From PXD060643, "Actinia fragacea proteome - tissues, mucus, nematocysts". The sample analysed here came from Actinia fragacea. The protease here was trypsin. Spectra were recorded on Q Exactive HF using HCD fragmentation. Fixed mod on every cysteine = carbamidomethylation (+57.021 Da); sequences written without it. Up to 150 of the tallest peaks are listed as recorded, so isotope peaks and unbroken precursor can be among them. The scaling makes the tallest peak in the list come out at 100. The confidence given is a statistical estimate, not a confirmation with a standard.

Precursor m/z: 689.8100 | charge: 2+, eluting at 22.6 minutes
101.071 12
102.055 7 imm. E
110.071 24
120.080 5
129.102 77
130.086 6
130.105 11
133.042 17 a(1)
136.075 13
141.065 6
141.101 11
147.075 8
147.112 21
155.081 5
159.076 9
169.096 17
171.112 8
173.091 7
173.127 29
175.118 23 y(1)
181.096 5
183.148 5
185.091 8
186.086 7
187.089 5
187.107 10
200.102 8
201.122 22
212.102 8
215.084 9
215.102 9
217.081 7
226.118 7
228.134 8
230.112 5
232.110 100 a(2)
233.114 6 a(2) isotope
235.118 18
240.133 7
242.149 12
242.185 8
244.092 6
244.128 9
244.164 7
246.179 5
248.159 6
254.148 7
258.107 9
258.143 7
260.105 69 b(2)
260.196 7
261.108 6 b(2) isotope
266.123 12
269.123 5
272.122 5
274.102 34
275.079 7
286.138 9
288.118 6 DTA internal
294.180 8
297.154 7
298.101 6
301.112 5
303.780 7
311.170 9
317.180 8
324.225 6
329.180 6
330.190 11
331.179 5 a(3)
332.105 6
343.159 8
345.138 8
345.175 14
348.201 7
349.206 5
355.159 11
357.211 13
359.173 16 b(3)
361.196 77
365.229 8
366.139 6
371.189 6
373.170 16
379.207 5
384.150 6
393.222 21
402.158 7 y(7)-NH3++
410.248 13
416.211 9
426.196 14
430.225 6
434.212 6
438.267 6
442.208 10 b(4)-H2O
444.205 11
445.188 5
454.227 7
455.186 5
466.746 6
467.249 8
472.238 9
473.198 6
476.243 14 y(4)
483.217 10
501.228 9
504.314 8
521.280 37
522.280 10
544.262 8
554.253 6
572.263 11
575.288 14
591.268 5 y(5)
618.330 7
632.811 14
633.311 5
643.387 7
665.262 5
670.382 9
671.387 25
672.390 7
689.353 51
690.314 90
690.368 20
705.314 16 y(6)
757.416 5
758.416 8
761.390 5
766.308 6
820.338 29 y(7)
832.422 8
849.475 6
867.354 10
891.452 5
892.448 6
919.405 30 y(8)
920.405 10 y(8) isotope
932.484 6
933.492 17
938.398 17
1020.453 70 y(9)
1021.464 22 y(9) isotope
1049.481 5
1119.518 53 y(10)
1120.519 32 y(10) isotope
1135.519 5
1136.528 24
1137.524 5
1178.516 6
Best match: CVVTVDNDTAER
Match confidence: 0.90
Modifications: only the fixed ones; Theoretical neutral mass: 1377.6194 Da; Precursor mass error: -10.1 ppm; Matched intensity: 27%; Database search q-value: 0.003; From protein: Aspartate aminotransferase (LOC116291719, A0A6P8HQA5); Location: 272-283